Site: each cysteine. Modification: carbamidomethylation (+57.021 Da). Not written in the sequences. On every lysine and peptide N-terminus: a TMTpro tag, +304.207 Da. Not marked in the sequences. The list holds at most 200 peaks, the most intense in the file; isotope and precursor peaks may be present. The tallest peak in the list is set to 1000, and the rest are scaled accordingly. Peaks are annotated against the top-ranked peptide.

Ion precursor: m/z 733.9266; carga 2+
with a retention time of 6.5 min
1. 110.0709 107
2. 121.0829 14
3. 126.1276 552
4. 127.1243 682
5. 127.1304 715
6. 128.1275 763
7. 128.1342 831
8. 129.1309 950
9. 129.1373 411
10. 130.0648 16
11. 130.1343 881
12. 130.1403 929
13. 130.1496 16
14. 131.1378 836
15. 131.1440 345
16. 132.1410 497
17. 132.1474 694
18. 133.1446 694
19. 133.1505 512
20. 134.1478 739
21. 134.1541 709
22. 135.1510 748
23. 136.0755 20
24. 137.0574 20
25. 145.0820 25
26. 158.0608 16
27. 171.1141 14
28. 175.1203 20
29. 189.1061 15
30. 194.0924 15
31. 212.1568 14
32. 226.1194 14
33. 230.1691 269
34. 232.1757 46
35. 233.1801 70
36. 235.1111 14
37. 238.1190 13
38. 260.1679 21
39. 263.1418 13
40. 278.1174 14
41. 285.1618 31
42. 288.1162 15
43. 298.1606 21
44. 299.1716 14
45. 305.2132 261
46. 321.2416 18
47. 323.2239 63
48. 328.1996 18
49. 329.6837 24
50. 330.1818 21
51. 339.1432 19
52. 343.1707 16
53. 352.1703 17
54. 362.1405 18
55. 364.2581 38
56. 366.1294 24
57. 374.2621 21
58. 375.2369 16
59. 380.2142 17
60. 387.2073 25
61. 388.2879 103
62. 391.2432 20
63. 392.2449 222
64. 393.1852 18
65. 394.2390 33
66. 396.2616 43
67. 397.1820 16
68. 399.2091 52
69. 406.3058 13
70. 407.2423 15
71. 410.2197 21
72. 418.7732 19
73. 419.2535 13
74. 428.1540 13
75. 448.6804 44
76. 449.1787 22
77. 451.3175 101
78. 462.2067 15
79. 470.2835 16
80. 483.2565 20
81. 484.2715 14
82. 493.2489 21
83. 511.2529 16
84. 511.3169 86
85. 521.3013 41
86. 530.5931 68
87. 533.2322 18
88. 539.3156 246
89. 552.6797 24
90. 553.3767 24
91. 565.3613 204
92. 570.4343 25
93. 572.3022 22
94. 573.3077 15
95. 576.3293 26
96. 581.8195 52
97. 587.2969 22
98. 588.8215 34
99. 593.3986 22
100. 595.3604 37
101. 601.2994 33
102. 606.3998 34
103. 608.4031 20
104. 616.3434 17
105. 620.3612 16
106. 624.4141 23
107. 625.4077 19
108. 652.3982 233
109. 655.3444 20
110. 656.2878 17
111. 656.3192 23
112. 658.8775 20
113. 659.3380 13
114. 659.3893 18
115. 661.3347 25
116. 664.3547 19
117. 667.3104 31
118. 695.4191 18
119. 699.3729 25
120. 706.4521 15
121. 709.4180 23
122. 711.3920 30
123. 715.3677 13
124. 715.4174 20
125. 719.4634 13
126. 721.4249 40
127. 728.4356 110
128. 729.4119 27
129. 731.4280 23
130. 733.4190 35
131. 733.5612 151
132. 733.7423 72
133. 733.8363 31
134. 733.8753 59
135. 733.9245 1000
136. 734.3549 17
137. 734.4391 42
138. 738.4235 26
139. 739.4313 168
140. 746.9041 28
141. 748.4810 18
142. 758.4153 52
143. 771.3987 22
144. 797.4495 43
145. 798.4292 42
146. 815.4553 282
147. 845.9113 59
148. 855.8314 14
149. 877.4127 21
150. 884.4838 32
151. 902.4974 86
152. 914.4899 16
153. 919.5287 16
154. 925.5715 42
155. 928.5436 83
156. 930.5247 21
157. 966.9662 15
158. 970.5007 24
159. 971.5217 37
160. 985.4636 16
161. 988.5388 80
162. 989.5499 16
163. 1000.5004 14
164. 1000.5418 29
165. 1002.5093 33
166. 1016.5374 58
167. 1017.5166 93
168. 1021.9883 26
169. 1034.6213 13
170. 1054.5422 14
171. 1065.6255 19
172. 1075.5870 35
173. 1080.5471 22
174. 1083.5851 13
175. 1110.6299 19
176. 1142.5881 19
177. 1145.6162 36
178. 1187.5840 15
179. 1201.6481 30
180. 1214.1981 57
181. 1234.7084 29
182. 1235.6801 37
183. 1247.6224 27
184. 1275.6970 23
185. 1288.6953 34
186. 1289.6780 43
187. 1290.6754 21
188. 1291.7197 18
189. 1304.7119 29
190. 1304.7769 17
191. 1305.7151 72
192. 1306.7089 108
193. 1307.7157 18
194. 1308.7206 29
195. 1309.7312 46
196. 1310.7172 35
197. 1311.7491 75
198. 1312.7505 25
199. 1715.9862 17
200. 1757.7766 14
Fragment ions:
- y1 +K, 451.3175
- y2 +N, 565.3613
- y3 +Y, 728.4356
- y4 +S, 815.4553
- y5 +L, 928.5436
- b1 +S, 392.2449
- b2 +F, 539.3156
- b3 +L, 652.3982
- b4 +S, 739.4313
- b5 +Y, 902.4974
- b6 +N, 1016.5374
- y3-NH3, 711.3920
- y4-H2O, 797.4495
- y4-NH3, 798.4292
- b2-H2O, 521.3013
- b4-H2O, 721.4249
- b5-H2O, 884.4838
- a1, 364.2581
- a2, 511.3169
- a3, 624.4141
- a6, 988.5388
- p++, 733.9245
- FLSY internal, 511.2529
- Y immonium, 136.0755
- whole tag, 305.2132
- reporter, 126.1276
- reporter, 127.1243
- reporter, 127.1304
- reporter, 128.1275
- reporter, 128.1342
- reporter, 129.1309
- reporter, 129.1373
- reporter, 130.1343
- reporter, 130.1403
- reporter, 131.1378
- reporter, 131.1440
- reporter, 132.1410
- reporter, 132.1474
- reporter, 133.1446
- reporter, 133.1505
- reporter, 134.1478
- reporter, 134.1541
- reporter, 135.1510
- a6 isotope, 989.5499
Peptide: SFLSYNK
Conf.: almost certain, 99%
PTMs: only the fixed ones
Chemical formula: C56[13C]14H109N11[15N]4O18
Precursor mass error: -2.7 ppm
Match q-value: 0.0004
Protein: RUN and FYVE domain-containing protein 2 (RUFY2, Q8WXA3)
Taxon: Homo sapiens
Order not shown by the fragments: none

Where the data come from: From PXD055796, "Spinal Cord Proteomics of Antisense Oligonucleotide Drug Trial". The sample analysed here came from Homo sapiens. The protease here was trypsin. Run on Orbitrap Astral, fragmented with HCD.